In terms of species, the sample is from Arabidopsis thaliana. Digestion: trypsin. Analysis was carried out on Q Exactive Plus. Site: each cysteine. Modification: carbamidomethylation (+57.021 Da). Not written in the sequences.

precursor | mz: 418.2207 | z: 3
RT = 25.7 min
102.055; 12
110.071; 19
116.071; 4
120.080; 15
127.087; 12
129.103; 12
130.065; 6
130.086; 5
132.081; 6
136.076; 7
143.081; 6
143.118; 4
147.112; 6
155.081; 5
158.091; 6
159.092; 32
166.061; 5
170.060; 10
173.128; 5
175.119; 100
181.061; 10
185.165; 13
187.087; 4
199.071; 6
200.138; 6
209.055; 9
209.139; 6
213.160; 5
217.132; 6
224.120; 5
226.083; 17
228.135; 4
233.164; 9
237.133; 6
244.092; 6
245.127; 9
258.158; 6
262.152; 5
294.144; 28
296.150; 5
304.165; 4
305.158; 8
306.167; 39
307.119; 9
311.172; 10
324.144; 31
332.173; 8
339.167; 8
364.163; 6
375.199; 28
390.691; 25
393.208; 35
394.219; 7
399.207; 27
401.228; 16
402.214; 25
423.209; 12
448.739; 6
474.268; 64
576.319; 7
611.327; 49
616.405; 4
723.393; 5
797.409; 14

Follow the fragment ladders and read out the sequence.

The neutral mass of the precursor (m/z 418.2207, 3+) is 1251.640 Da.

The y-ion series, read from the C-terminus, with a start of 19.018 (water plus a proton):
y1 175.119: +156.101 = R
y2 304.165: +129.046 = E
y3 375.199: +71.034 = A
y4 474.268: +99.069 = V
y5 611.327: +137.059 = H
y6 797.409: +186.082 = W
Difference between MH+ and the last y ion: 455.24 = a gap, not read here

What the steps support is [455.24 Da]WHVAER; they leave the rest open.

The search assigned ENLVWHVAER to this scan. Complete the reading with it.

455.24: ENLV, 455.238 by calculation
The peptide's calculated mass is 1251.636 Da.

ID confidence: very high
Identified fragments: y1 (175.119), y2 (304.165), y3 (375.199), y4 (474.268), y5 (611.327), y5(2+) (306.167), y6 (797.409), y6(2+) (399.207), y7(2+) (448.739), b2 (244.092), y1-NH3 (158.091), y6-NH3(2+) (390.691), b2-H2O (226.083), b3-H2O (339.167), a1 (102.055), internal-LV-CO (185.165), internal-NL-CO (200.138), internal-HV-CO (209.139), internal-LV (213.160), internal-NL (228.135), internal-HV (237.133), internal-WH-CO (296.150), internal-WH (324.144), immonium H (110.071), immonium W (159.092)